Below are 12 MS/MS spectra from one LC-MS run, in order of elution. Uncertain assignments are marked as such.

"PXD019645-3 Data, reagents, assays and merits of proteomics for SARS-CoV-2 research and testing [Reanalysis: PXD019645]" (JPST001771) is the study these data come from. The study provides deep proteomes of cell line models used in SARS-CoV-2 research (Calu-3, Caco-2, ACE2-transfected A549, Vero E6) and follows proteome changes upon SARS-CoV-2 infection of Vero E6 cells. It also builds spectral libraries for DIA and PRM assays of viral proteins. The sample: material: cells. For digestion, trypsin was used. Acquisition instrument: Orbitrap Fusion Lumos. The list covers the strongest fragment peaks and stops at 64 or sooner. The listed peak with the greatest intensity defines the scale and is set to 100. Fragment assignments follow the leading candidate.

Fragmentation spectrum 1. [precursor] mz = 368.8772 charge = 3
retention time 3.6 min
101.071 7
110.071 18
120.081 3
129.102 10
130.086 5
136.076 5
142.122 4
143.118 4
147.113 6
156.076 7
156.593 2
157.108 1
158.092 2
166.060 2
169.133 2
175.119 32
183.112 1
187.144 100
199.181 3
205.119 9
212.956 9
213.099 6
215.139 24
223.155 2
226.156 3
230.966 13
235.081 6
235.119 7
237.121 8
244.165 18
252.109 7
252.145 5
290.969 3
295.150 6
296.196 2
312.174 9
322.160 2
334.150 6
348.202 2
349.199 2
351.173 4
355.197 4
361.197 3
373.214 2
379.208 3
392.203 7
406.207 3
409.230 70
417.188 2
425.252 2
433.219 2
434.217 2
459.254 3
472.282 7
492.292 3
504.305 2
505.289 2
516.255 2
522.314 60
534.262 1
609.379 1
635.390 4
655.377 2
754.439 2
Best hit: unassigned
Neutral mass: 1103.610 Da

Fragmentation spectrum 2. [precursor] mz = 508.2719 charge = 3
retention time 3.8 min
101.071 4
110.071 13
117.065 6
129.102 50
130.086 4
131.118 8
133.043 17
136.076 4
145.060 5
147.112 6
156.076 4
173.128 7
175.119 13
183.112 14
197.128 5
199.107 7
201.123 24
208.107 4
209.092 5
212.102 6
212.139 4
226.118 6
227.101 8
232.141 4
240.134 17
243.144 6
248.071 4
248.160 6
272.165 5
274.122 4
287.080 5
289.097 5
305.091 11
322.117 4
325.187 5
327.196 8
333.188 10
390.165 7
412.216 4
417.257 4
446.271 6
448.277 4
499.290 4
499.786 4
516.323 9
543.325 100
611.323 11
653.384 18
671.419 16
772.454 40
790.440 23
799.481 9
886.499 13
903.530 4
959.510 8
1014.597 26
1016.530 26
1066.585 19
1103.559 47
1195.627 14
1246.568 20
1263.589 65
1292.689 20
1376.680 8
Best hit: no confident match
Neutral mass: 1521.794 Da

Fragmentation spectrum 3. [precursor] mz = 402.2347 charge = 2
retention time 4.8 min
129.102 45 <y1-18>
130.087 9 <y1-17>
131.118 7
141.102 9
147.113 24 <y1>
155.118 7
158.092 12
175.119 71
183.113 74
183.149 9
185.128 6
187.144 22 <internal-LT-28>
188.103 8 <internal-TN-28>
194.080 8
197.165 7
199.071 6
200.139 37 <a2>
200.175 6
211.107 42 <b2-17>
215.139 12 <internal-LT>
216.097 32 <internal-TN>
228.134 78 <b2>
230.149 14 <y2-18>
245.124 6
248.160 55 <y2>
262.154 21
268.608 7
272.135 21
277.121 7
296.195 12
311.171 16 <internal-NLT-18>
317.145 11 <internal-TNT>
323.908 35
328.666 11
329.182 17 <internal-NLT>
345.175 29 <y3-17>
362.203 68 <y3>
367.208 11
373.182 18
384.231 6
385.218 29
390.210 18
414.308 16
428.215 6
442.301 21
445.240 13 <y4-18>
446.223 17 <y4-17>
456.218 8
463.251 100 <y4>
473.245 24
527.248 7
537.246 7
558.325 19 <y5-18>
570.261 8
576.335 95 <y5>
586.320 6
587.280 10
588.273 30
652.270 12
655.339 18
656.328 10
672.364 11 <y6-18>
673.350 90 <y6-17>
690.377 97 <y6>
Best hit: LNLTNTK (highly likely, 95%)
PTMs: none
Chemical formula: C34H62N10O12
Theoretical neutral mass: 802.4549 Da
Error: -0.0 ppm
Cleavages seen: 6 of 6
Neutral mass: 802.455 Da

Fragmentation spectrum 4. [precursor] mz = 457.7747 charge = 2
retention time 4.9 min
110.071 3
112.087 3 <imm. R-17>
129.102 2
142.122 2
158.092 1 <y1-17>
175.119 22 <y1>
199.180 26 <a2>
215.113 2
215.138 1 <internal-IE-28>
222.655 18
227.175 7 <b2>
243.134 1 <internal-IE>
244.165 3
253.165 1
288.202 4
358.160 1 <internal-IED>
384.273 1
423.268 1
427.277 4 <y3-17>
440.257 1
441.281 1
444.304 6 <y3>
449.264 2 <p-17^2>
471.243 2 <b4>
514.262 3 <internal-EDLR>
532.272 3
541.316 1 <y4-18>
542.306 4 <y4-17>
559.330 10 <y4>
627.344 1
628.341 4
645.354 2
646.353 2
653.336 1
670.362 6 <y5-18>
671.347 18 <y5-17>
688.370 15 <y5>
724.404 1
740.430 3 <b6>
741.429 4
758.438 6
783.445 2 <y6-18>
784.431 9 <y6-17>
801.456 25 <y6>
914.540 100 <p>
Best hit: IIEDLRR (about even, 45%); else LLEDLRR (about even, 45%)
Mass alone cannot separate the I and L versions.
Neutral mass: 913.535 Da

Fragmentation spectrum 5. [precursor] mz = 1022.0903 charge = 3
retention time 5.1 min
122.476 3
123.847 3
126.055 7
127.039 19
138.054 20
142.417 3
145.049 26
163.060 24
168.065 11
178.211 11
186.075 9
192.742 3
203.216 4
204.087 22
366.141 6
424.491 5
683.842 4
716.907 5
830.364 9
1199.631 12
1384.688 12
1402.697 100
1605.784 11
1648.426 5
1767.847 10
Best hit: no confident match
Neutral mass: 3063.249 Da

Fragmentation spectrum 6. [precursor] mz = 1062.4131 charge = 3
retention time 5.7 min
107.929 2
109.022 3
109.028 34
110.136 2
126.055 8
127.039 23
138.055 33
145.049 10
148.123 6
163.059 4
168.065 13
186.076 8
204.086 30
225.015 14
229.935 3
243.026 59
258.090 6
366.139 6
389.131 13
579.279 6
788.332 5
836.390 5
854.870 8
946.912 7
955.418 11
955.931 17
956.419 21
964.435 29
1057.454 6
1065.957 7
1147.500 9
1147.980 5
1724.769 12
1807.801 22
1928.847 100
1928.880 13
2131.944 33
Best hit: none found
Neutral mass: 3184.217 Da

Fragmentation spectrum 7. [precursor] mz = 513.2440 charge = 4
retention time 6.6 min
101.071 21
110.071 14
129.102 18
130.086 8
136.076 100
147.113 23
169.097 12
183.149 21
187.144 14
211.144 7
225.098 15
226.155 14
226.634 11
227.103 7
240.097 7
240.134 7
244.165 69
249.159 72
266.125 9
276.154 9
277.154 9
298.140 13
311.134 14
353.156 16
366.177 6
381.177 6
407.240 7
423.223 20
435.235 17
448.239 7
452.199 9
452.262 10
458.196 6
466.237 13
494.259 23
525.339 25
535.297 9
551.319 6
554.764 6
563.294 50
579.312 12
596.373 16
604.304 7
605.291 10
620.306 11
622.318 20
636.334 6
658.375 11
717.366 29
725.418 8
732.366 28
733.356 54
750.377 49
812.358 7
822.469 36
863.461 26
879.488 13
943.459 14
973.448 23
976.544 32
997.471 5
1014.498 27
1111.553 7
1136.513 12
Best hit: not identified
Neutral mass: 2048.947 Da

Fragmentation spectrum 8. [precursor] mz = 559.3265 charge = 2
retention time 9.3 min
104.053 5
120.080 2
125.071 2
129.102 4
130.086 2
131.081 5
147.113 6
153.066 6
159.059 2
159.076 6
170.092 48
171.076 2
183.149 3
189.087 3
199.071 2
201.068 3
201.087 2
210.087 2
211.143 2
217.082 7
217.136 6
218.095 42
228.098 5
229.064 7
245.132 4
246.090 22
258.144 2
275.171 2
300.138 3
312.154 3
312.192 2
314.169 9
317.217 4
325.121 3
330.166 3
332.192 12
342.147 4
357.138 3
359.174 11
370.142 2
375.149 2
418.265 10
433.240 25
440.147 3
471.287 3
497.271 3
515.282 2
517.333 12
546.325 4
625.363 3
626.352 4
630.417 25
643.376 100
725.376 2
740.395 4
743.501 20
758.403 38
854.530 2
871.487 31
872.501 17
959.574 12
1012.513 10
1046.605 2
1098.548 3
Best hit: unknown
Neutral mass: 1116.638 Da
Seems to contain ions of: NMLDPITGQK, charge 2, m/z 558.79; its peaks: y1 at 147.113, b2 at 246.090, y2 at 275.171, y3 at 332.192, b3 at 359.174, y4 at 433.240, y5 at 546.325, y6 at 643.376, y7 at 758.403, y8 at 871.487

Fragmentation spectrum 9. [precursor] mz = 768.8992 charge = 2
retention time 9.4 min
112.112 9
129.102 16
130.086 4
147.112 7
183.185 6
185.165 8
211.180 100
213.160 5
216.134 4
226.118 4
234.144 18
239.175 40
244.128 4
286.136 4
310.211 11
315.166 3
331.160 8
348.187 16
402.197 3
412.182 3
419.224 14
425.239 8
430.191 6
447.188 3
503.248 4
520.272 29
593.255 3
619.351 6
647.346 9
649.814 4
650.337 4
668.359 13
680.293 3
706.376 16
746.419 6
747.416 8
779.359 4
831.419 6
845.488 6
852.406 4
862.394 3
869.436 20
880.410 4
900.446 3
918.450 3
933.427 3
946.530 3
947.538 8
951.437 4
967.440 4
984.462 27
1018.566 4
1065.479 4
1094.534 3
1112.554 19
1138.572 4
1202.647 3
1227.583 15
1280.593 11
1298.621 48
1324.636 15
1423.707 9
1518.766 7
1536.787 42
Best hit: no confident match
Neutral mass: 1535.784 Da

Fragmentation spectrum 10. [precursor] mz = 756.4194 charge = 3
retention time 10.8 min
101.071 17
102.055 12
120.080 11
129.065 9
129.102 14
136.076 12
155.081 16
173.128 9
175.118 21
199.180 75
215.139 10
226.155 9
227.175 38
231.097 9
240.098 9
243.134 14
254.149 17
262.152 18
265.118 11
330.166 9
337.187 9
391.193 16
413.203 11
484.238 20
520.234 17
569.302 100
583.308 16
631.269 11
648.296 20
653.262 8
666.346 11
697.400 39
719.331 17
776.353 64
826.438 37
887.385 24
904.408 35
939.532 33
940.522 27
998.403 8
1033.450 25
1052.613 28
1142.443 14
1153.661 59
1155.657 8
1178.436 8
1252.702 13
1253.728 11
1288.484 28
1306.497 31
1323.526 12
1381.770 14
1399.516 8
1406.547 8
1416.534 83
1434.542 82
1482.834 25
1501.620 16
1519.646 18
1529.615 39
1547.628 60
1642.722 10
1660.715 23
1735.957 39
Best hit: no peptide assigned
Neutral mass: 2266.236 Da

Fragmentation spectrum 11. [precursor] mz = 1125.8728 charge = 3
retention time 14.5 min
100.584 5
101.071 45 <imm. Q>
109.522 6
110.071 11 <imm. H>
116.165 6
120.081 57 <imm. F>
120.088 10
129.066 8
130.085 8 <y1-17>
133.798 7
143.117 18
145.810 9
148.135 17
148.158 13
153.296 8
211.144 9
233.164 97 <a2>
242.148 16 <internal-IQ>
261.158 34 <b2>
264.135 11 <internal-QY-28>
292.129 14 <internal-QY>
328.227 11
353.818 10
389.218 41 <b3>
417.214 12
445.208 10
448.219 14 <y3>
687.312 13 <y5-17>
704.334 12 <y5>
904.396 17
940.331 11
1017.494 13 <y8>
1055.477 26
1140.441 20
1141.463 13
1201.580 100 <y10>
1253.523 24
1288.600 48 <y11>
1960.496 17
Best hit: FIQYGILTVAEHDDQEDISPSLAEQQWDK (highly likely, 90%)
PTMs: none
Chemical formula: C150H223N37O52
Theoretical neutral mass: 3374.5943 Da
Error: +0.7 ppm
Cleavages seen: 7 of 28
Neutral mass: 3374.597 Da

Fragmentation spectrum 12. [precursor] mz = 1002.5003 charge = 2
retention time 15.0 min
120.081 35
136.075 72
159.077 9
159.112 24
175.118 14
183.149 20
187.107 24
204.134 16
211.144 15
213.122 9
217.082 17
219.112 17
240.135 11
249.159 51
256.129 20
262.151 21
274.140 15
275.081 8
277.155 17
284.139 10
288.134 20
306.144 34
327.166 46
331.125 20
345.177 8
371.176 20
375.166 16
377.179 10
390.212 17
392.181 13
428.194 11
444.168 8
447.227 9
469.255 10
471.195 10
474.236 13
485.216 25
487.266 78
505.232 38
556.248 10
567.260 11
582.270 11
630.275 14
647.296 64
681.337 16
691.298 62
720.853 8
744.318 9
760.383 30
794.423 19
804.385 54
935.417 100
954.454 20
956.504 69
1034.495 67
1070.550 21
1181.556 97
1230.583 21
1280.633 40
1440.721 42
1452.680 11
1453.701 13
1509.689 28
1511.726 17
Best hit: not identified
Neutral mass: 2002.986 Da